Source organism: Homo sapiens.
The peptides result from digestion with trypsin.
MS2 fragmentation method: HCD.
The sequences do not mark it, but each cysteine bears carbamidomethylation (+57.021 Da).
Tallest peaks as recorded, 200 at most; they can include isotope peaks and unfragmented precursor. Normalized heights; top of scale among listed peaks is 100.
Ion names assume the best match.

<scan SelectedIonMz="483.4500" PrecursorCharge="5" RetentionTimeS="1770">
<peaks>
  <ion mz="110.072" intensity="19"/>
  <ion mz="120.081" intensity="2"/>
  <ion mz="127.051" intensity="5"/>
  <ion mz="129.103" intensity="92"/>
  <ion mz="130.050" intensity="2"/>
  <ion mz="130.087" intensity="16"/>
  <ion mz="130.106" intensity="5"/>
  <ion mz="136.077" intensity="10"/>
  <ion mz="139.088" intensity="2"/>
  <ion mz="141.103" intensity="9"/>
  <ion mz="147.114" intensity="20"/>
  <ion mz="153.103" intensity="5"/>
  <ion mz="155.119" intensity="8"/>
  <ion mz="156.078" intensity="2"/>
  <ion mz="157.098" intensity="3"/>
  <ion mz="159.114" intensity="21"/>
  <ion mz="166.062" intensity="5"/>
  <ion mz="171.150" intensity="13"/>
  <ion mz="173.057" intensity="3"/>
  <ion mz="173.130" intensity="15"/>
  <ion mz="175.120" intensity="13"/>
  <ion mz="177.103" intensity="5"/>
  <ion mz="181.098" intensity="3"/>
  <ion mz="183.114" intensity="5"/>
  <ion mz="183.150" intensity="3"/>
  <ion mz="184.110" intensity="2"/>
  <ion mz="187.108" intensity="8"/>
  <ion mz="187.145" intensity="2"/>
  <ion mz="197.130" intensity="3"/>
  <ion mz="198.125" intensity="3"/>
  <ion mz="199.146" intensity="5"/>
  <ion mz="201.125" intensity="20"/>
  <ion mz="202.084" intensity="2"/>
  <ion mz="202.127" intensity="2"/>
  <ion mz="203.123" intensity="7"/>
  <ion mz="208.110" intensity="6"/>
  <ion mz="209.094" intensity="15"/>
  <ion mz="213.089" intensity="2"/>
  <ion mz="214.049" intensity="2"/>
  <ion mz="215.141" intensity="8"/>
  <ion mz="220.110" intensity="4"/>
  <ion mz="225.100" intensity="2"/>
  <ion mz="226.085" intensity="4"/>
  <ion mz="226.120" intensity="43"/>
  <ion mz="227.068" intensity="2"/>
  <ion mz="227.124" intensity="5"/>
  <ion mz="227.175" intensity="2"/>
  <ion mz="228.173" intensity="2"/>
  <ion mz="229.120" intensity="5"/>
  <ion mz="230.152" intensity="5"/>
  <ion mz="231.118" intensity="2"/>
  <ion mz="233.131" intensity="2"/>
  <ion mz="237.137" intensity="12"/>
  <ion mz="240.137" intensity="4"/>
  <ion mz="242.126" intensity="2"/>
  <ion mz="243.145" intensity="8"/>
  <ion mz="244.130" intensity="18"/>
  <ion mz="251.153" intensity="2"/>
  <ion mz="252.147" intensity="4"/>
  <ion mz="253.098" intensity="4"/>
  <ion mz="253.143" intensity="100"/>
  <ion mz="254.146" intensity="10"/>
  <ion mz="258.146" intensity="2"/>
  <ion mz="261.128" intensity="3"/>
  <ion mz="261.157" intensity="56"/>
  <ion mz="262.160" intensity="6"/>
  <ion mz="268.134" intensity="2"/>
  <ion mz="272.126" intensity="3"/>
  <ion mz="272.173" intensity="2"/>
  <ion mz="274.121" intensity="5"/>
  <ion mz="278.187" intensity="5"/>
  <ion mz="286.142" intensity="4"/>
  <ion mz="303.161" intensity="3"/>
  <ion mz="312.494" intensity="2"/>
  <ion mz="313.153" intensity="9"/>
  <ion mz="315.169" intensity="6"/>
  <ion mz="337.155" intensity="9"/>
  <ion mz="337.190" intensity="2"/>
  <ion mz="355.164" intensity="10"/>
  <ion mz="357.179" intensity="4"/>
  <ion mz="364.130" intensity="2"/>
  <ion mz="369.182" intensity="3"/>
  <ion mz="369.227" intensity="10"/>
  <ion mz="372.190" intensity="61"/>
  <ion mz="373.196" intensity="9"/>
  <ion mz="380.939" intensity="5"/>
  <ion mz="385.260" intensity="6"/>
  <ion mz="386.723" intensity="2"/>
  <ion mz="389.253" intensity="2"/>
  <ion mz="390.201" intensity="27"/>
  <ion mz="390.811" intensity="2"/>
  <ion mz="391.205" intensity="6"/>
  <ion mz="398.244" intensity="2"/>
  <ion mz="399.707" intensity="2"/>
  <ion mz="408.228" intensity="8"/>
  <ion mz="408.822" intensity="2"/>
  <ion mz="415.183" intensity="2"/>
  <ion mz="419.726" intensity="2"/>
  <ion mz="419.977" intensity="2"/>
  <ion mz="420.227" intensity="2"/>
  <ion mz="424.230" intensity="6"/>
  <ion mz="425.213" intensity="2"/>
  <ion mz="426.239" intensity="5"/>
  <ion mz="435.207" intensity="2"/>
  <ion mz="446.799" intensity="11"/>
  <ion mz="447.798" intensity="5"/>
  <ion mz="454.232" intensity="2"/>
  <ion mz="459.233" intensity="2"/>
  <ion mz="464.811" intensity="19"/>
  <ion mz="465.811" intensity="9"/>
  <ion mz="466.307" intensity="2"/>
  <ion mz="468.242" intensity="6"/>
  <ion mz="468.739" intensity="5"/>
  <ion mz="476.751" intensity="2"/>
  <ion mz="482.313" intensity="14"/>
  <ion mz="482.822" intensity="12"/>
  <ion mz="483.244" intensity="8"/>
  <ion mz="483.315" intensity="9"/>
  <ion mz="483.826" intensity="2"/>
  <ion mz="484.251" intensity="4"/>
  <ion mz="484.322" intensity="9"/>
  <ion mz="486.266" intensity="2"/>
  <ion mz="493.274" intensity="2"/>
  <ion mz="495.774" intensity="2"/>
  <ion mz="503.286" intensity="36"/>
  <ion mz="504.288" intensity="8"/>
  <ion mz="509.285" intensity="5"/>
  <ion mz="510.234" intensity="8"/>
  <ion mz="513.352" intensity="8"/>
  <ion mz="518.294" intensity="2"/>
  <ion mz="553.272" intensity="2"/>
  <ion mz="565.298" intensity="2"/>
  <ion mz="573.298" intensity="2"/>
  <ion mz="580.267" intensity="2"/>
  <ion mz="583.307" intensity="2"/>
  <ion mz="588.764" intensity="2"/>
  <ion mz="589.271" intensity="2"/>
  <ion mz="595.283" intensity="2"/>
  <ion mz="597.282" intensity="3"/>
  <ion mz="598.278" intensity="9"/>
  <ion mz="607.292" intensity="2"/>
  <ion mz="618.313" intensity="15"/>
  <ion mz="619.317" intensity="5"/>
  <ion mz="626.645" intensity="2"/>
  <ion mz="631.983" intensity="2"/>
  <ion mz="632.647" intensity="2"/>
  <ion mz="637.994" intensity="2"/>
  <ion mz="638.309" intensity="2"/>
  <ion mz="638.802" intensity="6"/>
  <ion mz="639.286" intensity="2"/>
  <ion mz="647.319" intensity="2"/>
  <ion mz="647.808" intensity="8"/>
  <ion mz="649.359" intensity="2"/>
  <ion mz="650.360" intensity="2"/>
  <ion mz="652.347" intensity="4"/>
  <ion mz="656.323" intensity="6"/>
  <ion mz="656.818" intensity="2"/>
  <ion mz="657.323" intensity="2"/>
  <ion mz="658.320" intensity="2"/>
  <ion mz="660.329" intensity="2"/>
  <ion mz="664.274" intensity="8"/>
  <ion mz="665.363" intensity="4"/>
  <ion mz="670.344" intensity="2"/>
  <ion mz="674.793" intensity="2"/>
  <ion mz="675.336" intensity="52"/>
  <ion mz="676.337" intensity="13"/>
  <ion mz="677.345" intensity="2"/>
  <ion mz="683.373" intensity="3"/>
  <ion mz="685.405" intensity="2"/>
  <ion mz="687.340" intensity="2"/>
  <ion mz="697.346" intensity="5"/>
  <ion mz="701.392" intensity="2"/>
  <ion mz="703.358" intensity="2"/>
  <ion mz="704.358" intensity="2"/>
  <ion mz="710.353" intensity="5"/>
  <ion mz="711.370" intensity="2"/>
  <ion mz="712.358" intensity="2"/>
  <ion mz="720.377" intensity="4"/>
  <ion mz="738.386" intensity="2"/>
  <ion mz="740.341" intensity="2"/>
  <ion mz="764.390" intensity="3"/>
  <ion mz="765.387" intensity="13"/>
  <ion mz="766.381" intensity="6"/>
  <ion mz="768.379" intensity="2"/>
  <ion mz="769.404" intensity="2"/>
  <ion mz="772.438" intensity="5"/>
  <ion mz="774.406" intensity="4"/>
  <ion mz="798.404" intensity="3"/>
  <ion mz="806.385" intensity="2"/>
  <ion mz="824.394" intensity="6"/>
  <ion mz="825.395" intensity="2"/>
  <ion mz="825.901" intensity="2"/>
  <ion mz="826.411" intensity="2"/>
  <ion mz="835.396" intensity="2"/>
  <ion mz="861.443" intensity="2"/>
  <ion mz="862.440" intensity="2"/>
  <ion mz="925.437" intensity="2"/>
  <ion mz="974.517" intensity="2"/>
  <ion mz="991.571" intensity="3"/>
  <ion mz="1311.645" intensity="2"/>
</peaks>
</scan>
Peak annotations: 110.07 Imm-H, 129.10 y1-H2O, 130.09 y1-NH3, 130.11 y1-H2O isotope, 147.11 y1, 226.12 b2-NH3, 227.12 b2-NH3 isotope, 243.15 b2, 244.13 y2-NH3, 252.15 y4^2, 261.16 y2, 262.16 y2 isotope, 272.13 internal-VGD, 286.14 internal-GDI, 313.15 b3-NH3, 315.17 internal-NSL, 357.18 internal-IEN, 372.19 y3-H2O, 373.20 y3-H2O isotope, 390.20 y3, 391.21 y3 isotope, 399.71 b7-NH3^2, 415.18 internal-GDIE, 426.24 b4-NH3, 476.75 b8^2, 503.29 y4, 504.29 y4 isotope, 510.23 internal-KEDH, 597.28 b10-NH3^2, 618.31 y5, 619.32 y5 isotope, 647.81 b11-NH3^2, 656.32 b11^2, 675.34 y6, 676.34 y6 isotope, 677.35 y6 2nd isotope, 683.37 b6-NH3, 774.41 y7, 798.40 b7-NH3, 861.44 y8, 862.44 y8 isotope, 974.52 y9
Ranking:
- KNSLKEDHEETKLSVGDIENK	0.90
Mods: none | Chemical formula: C101H169N29O39 | Explained intensity: 44% | Species: Homo sapiens | Measured neutral mass: 2412.214 Da